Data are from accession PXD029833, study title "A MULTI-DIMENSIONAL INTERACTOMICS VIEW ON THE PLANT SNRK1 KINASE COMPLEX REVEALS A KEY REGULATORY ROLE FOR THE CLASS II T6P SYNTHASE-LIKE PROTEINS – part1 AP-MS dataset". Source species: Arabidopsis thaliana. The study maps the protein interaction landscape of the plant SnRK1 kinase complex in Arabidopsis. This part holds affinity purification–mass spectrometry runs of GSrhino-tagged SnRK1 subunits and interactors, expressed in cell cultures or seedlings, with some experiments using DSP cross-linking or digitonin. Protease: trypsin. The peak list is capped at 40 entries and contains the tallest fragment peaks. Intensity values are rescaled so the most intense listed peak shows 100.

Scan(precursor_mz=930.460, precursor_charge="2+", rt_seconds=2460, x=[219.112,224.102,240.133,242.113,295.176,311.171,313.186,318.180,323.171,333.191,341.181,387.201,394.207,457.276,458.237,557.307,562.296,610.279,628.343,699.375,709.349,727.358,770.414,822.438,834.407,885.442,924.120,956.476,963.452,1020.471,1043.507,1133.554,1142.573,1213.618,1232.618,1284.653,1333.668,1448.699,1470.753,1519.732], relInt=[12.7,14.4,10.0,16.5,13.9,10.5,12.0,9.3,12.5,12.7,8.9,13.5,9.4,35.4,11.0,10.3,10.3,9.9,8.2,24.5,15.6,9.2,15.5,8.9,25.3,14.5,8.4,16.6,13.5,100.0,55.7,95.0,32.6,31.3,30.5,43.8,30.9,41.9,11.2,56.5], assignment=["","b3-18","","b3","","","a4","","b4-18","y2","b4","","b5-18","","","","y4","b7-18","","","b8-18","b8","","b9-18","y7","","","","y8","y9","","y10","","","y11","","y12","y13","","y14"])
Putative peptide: GPSVADTVIGEGNTTQWK, 99%
Modifications: none
Chemical formula: C80H126N22O29
Intensity explained: 58%
Cleavages seen: 11 of 17
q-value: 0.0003
Measured neutral mass: 1858.905 Da